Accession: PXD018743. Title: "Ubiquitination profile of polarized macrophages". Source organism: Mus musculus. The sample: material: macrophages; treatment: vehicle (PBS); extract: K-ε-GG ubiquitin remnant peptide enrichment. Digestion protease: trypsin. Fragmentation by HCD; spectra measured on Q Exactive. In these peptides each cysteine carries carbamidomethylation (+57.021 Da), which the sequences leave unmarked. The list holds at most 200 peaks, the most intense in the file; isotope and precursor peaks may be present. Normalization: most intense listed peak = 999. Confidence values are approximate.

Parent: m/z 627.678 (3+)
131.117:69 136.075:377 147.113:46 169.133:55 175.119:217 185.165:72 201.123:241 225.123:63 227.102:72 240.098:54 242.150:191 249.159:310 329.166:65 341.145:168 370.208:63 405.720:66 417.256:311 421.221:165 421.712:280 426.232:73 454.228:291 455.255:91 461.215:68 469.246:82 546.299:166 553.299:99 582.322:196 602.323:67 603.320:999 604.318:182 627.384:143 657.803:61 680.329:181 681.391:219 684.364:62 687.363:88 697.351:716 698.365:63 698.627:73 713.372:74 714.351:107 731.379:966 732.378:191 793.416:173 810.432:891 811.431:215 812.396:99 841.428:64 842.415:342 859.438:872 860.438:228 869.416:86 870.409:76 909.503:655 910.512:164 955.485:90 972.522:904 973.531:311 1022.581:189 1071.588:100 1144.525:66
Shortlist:
1. DLKPENIVLQQGEK(+114.04)R: firm
Chemical formula: C80H137N25O27 | Theoretical neutral mass: 1880.0116 Da | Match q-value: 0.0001 | Protein: Inhibitor of nuclear factor kappa-B kinase subunit beta (Ikbkb, O88351) | Residues: 145-159
Assigned peaks:
mz,ion
175.119,y1
201.123,a2
227.102,internal PE
242.150,internal LQ
341.145,internal PEN
370.208,internal LQQ
405.720,b7++
417.256,y2
421.221,y6-H2O++
421.712,y6-NH3++
454.228,internal PENI
455.255,b8++
546.299,y3
553.299,internal PENIV
603.320,y4
604.318,y4 M+1
680.329,b6-NH3
697.351,b6
713.372,y5-H2O
714.351,y5-NH3
731.379,y5
732.378,y5 M+1
810.432,b7
811.431,b7 M+1
841.428,y6-H2O
842.415,y6-NH3
859.438,y6
860.438,y6 M+1
909.503,b8
910.512,b8 M+1
955.485,y7-NH3
972.522,y7
973.531,y7 M+1
1022.581,b9
1071.588,y8